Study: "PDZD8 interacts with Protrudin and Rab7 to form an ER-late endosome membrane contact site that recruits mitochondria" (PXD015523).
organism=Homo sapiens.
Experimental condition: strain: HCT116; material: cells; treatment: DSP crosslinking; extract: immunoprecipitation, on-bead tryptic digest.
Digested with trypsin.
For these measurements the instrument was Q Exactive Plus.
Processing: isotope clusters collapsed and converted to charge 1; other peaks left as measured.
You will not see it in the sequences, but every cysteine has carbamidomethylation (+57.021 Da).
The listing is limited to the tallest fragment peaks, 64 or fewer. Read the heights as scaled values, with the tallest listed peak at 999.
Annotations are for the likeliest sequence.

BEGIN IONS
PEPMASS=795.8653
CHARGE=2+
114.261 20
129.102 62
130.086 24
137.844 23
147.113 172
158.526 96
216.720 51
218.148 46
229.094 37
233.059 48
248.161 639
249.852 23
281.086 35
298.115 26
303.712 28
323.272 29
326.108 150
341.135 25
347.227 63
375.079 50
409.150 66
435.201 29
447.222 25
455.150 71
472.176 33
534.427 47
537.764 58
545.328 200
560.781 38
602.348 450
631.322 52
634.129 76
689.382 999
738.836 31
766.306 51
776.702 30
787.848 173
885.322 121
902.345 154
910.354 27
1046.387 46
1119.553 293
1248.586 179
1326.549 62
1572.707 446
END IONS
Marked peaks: 129.102 [y1-H2O], 130.086 [y1-NH3], 147.113 [y1], 689.382 [y5], 885.322 [b7-NH3], 902.345 [b7]
Top hit: EQEEEEQKEREK
ID confidence: 60%